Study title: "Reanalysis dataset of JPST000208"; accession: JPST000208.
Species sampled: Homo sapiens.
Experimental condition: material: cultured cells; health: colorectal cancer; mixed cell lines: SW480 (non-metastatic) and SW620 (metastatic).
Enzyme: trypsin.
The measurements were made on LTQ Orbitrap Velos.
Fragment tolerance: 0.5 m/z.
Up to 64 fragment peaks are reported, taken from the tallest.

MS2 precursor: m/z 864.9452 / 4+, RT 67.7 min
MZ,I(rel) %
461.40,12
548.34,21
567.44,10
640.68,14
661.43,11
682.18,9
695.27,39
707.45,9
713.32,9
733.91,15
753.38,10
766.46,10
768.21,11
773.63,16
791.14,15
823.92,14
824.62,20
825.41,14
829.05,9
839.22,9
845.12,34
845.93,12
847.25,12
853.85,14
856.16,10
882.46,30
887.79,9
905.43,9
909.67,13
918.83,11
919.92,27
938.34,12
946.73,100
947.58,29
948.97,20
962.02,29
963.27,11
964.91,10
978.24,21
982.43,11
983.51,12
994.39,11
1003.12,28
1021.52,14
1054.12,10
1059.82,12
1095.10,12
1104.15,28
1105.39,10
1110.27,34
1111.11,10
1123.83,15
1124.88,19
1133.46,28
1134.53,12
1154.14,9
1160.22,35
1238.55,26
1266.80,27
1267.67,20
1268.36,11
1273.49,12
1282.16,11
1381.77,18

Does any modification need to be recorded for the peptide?
Yes, it has cyclisation to pyroglutamate on the N-terminus.

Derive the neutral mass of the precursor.
In daltons, 3455.752, from (m/z − 1.00728) × 4.

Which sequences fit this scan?
[Gln->pyro-Glu]-QWVESSPKPMVSLLGSGRPTGSPLSAEFSGTRK
Match confidence: almost certain, 99%

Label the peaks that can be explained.
m/z 461.40: y4
m/z 548.34: y5
m/z 695.27: y6
m/z 824.62: y7
m/z 845.12: y25+++
m/z 887.79: y26+++
m/z 946.73: y19++
m/z 962.02: b18++
m/z 982.43: y9
m/z 1003.12: y20++
m/z 1054.12: y31+++
m/z 1059.82: y21++
m/z 1133.46: b22++
m/z 1238.55: b24++
m/z 1266.80: y25++
m/z 1381.77: b27++

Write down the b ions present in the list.
b18, b22, b24 and b27.

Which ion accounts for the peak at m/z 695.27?
The annotation at m/z 695.27 is y6, which stands for the last 6 residues (FSGTRK), charge 1+.

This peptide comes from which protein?
Tensin-3 (TNS3, Q68CZ2), residues 948 to 980.